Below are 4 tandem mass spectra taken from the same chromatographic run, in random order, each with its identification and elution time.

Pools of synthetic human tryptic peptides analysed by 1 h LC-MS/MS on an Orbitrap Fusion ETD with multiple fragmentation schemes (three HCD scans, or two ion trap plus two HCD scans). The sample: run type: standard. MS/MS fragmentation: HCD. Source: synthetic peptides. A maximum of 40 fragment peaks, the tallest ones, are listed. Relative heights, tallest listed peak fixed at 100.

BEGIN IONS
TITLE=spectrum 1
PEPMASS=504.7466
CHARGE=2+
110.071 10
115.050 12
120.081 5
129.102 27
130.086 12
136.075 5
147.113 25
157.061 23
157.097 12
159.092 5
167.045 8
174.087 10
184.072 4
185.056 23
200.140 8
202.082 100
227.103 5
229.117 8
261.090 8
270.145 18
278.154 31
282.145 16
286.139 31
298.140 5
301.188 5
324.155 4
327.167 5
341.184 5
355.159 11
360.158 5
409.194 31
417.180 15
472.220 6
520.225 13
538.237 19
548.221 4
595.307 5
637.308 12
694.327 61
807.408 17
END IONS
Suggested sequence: SNIGVEMMK, probability 99%
Explained peaks: [(202.08, "b2"), (694.33, "y6"), (286.14, "GVE internal"), (409.19, "y3"), (278.15, "y2"), (129.10, "y1-H2O"), (147.11, "y1"), (185.06, "b2-NH3"), (538.24, "y4"), (807.41, "y7"), (417.18, "GVEM internal"), (520.23, "y4-H2O"), (157.10, "GV internal"), (637.31, "y5"), (130.09, "y1-NH3"), (355.16, "b4-NH3"), (174.09, "a2"), (229.12, "VE internal"), (261.09, "EM internal"), (360.16, "VEM internal"), (298.14, "b3-NH3"), (184.07, "b2-H2O")]
Elution time: 31.3 minutes

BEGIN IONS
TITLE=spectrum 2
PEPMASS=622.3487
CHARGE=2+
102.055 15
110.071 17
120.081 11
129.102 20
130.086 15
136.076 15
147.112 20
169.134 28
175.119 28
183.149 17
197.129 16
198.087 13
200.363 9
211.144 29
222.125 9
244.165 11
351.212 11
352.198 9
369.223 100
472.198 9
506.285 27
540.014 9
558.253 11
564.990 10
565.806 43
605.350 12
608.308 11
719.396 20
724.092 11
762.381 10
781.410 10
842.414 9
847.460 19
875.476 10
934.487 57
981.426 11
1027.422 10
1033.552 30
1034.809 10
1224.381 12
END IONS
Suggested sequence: LPVSQNVHPPR, probability 99%
Explained peaks: [(369.22, "y3"), (934.49, "y8"), (565.81, "y10^2+"), (1033.55, "y9"), (211.14, "b2"), (169.13, "PV-CO internal"), (175.12, "y1"), (506.29, "y4"), (719.40, "y6"), (847.46, "y7"), (183.15, "a2"), (110.07, "immonium H"), (197.13, "PV internal"), (605.35, "y5"), (351.21, "y3-H2O"), (875.48, "b8"), (352.20, "y3-NH3")]
Elution time: 22.1 minutes

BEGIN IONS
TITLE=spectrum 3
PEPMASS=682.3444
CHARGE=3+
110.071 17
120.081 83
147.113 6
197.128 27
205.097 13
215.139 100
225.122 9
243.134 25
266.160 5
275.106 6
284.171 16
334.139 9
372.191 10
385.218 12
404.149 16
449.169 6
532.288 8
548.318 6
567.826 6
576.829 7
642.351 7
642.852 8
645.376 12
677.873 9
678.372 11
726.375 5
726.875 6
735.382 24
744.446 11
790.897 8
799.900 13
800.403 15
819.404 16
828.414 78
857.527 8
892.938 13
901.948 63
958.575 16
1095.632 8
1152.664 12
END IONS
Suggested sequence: EIFGEDAMGHTIVLFTHK, probability 99%
Explained peaks: [(215.14, "a2"), (120.08, "immonium F"), (828.41, "y15^2+"), (901.95, "y16^2+"), (243.13, "b2"), (735.38, "y13^2+"), (110.07, "immonium H"), (819.40, "y15-H2O^2+"), (284.17, "y2"), (958.58, "y8"), (800.40, "y14^2+ iso1"), (799.90, "y14^2+"), (892.94, "y16-H2O^2+"), (205.10, "FG internal"), (385.22, "y3"), (645.38, "y5"), (1152.66, "y10"), (678.37, "y12^2+ iso1"), (744.45, "y6"), (372.19, "b3-H2O"), (334.14, "FGE internal"), (677.87, "y12^2+"), (225.12, "b2-H2O"), (790.90, "y14-H2O^2+"), (532.29, "y4"), (642.85, "y11^2+ iso1"), (857.53, "y7"), (1095.63, "y9"), (642.35, "y11^2+"), (576.83, "y10^2+"), (567.83, "y10-H2O^2+"), (726.88, "y13-NH3^2+"), (449.17, "FGED internal"), (147.11, "y1"), (548.32, "y9^2+"), (726.38, "y13-H2O^2+"), (266.16, "y2-H2O")]
Elution time: 46.1 minutes

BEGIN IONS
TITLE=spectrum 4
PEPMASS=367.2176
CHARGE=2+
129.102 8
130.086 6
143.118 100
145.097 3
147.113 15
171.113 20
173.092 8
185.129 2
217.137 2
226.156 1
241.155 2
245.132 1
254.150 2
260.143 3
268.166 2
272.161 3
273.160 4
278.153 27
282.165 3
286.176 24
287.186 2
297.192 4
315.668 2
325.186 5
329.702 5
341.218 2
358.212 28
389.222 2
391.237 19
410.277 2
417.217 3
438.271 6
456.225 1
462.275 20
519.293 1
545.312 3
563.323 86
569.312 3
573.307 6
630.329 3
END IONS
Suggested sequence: GLTALMK, probability 99%
Explained peaks: [(143.12, "a2"), (563.32, "y5"), (358.21, "parent-H2O^2+"), (278.15, "y2"), (286.18, "LTA internal"), (462.28, "y4"), (171.11, "b2"), (391.24, "y3"), (147.11, "y1"), (129.10, "y1-H2O"), (173.09, "TA internal"), (130.09, "y1-NH3"), (438.27, "b5-H2O"), (329.70, "y6-H2O^2+"), (325.19, "b4-H2O"), (273.16, "y5-H2O^2+"), (282.17, "y5^2+"), (569.31, "b6-H2O"), (272.16, "b3"), (145.10, "TA-CO internal"), (260.14, "y2-H2O"), (417.22, "TALM internal"), (545.31, "y5-H2O"), (254.15, "b3-H2O"), (268.17, "LTA-H2O internal"), (217.14, "LM-CO internal"), (185.13, "AL internal"), (245.13, "LM internal")]
Elution time: 32.9 minutes